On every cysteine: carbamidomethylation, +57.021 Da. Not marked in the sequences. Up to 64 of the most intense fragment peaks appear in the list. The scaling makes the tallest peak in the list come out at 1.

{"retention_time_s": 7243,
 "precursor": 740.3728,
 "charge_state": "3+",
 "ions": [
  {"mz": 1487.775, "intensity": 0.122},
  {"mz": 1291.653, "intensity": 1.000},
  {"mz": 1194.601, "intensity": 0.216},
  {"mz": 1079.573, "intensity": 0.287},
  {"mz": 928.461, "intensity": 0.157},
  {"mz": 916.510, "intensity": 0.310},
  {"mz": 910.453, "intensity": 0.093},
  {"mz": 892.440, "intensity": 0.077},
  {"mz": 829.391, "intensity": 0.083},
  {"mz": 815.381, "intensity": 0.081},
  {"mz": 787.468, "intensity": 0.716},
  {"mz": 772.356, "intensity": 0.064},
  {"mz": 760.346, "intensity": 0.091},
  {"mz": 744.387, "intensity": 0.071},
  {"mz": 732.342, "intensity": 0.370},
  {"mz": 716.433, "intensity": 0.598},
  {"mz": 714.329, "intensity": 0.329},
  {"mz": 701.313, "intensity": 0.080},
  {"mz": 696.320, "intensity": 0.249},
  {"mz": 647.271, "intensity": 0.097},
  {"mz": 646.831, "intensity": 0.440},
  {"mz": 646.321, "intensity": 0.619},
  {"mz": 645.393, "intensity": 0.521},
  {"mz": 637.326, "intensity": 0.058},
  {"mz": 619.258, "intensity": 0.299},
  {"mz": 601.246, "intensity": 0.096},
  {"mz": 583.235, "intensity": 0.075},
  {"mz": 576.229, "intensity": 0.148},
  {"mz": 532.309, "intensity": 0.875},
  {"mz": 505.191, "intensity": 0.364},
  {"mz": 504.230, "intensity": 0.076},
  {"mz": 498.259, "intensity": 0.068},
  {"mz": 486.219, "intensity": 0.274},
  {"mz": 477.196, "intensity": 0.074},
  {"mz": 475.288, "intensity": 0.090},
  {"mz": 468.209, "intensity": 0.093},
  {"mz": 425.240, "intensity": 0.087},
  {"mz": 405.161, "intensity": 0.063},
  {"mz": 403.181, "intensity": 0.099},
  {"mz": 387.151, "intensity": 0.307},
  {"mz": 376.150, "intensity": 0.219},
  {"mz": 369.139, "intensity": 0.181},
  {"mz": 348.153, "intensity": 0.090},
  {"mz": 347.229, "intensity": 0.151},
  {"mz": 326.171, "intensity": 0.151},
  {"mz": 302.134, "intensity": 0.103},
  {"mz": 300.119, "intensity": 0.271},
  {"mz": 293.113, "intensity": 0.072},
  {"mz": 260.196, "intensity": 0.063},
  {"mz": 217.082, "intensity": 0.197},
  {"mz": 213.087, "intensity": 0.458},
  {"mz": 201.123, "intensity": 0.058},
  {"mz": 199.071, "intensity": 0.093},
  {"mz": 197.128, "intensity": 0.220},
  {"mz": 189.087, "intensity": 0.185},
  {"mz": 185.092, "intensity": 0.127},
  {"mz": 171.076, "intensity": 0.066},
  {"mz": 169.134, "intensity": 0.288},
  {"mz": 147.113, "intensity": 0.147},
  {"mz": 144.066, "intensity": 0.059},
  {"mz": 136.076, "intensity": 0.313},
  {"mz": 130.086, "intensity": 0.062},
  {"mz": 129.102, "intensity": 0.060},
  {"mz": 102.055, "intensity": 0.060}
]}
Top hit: DTTSVDLPVPDYEAALGQSLK
Chance of being right: 0.50
Close rivals: DTTSVDLPVPDYEAAIGQSLK (prob. 0.50)
Precursor neutral mass: 2218.097 Da
Marked peaks (best match): 102.055 (E immonium) | 129.102 (y1-18) | 130.086 (y1-17) | 136.076 (Y immonium) | 147.113 (y1) | 169.134 (internal PV-28) | 185.092 (internal PD-28) | 189.087 (a2) | 197.128 (internal PV) | 199.071 (b2-18) | 201.123 (internal SL) | 213.087 (internal PD) | 217.082 (b2) | 260.196 (y2) | 293.113 (internal YE) | 300.119 (b3-18) | 302.134 (internal SVD) | 326.171 (internal DLP) | 347.229 (y3) | 376.150 (internal PDY) | 387.151 (b4-18) | 403.181 (internal TSVD) | 405.161 (b4) | 425.240 (internal VDLP) | 475.288 (y4) | 486.219 (b5-18) | 504.230 (b5) | 505.191 (internal PDYE) | 532.309 (y5) | 576.229 (internal PDYEA) | 601.246 (b6-18) | 619.258 (b6) | 637.326 (y12-18(2+)) | 645.393 (y6) | 647.271 (internal PDYEAA) | 701.313 (internal PVPDYE) | 714.329 (b7-18) | 716.433 (y7) | 732.342 (b7) | 744.387 (y14(2+)) | 787.468 (y8) | 829.391 (b8) | 910.453 (b9-18) | 916.510 (y9) | 928.461 (b9) | 1079.573 (y10) | 1194.601 (y11) | 1291.653 (y12) | 1487.775 (y14)

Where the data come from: The peptides come from proteins digested with trypsin. Fragmentation: HCD; instrument: Orbitrap Exploris 480.